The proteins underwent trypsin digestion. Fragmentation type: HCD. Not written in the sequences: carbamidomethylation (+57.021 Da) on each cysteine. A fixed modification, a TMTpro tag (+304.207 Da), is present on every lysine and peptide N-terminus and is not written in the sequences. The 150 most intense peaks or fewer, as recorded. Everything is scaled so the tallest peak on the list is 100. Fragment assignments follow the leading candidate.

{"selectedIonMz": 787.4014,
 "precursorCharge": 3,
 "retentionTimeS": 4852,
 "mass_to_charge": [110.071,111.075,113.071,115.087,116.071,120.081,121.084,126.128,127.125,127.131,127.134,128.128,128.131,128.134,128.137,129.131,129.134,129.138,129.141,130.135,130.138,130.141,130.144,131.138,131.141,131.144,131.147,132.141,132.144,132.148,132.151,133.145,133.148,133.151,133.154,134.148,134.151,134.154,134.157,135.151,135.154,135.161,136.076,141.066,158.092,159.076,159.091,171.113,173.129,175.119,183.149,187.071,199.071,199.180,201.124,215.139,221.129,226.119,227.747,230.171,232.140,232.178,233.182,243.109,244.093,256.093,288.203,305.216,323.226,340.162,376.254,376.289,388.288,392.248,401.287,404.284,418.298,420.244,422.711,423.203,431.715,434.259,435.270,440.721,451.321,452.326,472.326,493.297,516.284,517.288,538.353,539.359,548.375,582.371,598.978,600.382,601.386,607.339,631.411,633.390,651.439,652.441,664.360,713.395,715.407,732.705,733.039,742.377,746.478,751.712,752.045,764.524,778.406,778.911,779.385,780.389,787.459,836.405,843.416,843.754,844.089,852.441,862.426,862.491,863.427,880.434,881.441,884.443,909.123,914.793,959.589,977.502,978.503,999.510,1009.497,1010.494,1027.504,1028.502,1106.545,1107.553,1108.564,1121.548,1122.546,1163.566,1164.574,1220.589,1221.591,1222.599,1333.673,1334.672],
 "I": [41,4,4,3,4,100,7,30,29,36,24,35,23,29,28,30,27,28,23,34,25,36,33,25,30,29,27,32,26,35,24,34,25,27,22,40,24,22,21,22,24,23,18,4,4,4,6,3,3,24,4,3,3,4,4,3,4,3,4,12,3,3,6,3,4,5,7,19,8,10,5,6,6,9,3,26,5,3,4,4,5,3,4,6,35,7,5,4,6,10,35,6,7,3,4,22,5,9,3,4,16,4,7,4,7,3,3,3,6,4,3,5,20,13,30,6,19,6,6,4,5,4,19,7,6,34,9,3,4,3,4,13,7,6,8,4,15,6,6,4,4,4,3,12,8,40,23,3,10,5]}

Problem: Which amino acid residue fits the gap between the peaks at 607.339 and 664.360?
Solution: The separation is 57.021, consistent with glycine (G) at residue mass 57.021.

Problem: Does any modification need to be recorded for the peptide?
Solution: No reportable modification.

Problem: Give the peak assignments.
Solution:
imm(F): 120.081
reporter ion: 134.148
y11: 1220.589
reporter ion: 130.141
reporter ion: 127.131
reporter ion: 128.128
reporter ion: 132.148
reporter ion: 130.135
reporter ion: 133.145
b6: 880.434
reporter ion: 130.144
reporter ion: 132.141
reporter ion: 129.131
b5: 779.385
reporter ion: 131.141
reporter ion: 126.128
reporter ion: 128.134
reporter ion: 127.125
reporter ion: 131.144
reporter ion: 129.138
reporter ion: 128.137
reporter ion: 133.151
reporter ion: 129.134
reporter ion: 131.147
reporter ion: 132.144
reporter ion: 130.138
reporter ion: 133.148
reporter ion: 131.138
y1: 175.119
reporter ion: 135.154
reporter ion: 132.151
reporter ion: 134.151
reporter ion: 127.134
y11 isotope: 1221.591
reporter ion: 129.141
reporter ion: 135.161
reporter ion: 128.131
y5: 600.382
reporter ion: 135.151
reporter ion: 134.154
reporter ion: 133.154
reporter ion: 134.157
b6-H2O: 862.426
tag ion: 305.216
b7: 1027.504
y8: 977.502
y10: 1163.566
y12: 1333.673
b3: 607.339
b6 isotope: 881.441
b1: 392.248
b7-H2O: 1009.497
y10 isotope: 1164.574
y8 isotope: 978.503
imm(F) isotope: 121.084
y7: 862.491
y2: 288.203
b4: 664.360
y6: 715.407
a7: 999.510
y9: 1106.545
b6-H2O isotope: 863.427
b5 isotope: 780.389
b7 isotope: 1028.502
y4: 472.326
y5 isotope: 601.386
y12 isotope: 1334.672
y1-NH3: 158.092
b2: 493.297
int. GE-CO: 159.076
int. DQ: 244.093
y9 isotope: 1107.553
b7-H2O isotope: 1010.494
y9 2nd isotope: 1108.564
a6: 852.441
y11 2nd isotope: 1222.599
y3: 401.287
int. LG: 171.113
int. GE: 187.071

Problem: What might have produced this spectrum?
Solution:
1) STNGDTFLGGEDFDQALLR | 90%

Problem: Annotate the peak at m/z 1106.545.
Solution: You are looking at y9 at m/z 1106.545, which corresponds to the last 9 residues (EDFDQALLR), charge 1+.

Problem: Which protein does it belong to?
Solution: Stress-70 protein, mitochondrial (HSPA9, P38646), residues 266 to 284.

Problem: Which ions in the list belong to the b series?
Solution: b1, b2, b3, b4, b5, b6 and b7.